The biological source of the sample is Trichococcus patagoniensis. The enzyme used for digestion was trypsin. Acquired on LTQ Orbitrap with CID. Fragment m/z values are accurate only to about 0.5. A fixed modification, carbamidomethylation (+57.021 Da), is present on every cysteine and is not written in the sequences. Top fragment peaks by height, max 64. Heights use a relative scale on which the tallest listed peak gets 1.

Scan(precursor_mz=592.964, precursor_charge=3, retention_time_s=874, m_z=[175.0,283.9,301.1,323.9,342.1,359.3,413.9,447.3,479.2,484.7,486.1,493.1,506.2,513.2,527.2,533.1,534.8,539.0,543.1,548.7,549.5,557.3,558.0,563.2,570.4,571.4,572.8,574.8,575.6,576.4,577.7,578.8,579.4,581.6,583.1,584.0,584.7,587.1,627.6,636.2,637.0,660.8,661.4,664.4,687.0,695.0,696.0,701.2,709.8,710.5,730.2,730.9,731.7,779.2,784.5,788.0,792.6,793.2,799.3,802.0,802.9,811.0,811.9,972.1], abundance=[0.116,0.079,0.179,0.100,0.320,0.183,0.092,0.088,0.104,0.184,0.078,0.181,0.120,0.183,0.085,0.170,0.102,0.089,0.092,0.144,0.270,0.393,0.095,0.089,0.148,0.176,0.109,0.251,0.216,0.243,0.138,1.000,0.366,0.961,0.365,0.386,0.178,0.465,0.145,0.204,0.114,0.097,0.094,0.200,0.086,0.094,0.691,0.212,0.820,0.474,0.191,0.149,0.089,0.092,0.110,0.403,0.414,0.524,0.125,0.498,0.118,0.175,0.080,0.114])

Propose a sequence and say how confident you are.
YHRRPGSMGAASFPSR
Certainty: confident, 99%

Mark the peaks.
y1+ (175.0), b2+ (301.1), y3+ (359.3), b10++ (557.3), y5-NH3+ (576.4), y12++ (583.1), b11-H2O++ (584.0), parent-H2O+++ (587.1), b12-H2O++ (627.6), y13++ (660.8), y6+ (664.4), b13++ (709.8), y8+ (792.6), b15-H2O++ (793.2), b15++ (802.0)

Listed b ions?
b2, b10, b13 and b15.

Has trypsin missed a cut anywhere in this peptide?
The sequence shows 1: after R3.

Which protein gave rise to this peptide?
Large ribosomal subunit protein uL3 (rplC, A0A2T5IPA3), residues 139 to 154.